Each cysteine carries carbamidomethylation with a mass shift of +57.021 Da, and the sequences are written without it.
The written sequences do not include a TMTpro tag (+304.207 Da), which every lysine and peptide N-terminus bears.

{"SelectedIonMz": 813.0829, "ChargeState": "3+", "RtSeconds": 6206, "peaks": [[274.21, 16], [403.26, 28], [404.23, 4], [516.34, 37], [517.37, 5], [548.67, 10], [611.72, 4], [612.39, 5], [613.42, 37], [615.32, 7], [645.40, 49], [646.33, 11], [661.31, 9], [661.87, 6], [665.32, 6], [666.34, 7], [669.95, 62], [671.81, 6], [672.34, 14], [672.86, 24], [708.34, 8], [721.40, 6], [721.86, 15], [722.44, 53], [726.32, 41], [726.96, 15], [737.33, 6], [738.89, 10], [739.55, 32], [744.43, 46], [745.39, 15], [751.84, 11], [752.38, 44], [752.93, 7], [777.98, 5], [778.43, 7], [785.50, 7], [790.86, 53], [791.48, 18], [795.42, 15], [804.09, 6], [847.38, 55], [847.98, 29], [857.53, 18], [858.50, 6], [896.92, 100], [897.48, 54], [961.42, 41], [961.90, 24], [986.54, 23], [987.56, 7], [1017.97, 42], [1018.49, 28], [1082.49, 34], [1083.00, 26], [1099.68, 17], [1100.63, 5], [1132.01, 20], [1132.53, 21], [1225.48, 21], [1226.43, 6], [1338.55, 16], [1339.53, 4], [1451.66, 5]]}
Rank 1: ADM[Oxidation]VDDEEILELVELEVR
Estimated probability: 99%
Modified residues: oxidation on M3
Molecular formula: C98[13C]7H174N22[15N]2O39S
Mass error: +0.1 ppm
Source protein: Elongation factor Tu (tuf, A0A291QDM5)
Location: 140-157
Marked peaks: [(274.21, "y2"), (403.26, "y3"), (404.23, "y3 iso1"), (516.34, "y4"), (517.37, "y4 iso1"), (613.42, "b8^2+"), (645.40, "y5"), (646.33, "y5 iso1"), (669.95, "b9^2+"), (726.32, "b10^2+"), (737.33, "b4"), (744.43, "y6"), (745.39, "y6 iso1"), (790.86, "b11^2+"), (847.38, "b12^2+"), (857.53, "y7"), (858.50, "y7 iso1"), (896.92, "b13^2+"), (961.42, "b14^2+"), (986.54, "y8"), (987.56, "y8 iso1"), (1017.97, "b15^2+"), (1082.49, "b16^2+"), (1099.68, "y9"), (1100.63, "y9 iso1"), (1132.53, "b17^2+"), (1225.48, "b8"), (1226.43, "b8 iso1"), (1338.55, "b9"), (1339.53, "b9 iso1"), (1451.66, "b10")]

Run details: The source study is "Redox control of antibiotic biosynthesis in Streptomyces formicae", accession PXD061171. The sample comes from Streptomyces formicae. Experimental condition: material: whole-cell biomass; medium: SFM agar; time: 5 days growth. Digestion of the proteins employed trypsin. Run on Orbitrap Eclipse, fragmented with CID. Fragment m/z values are accurate only to about 0.5.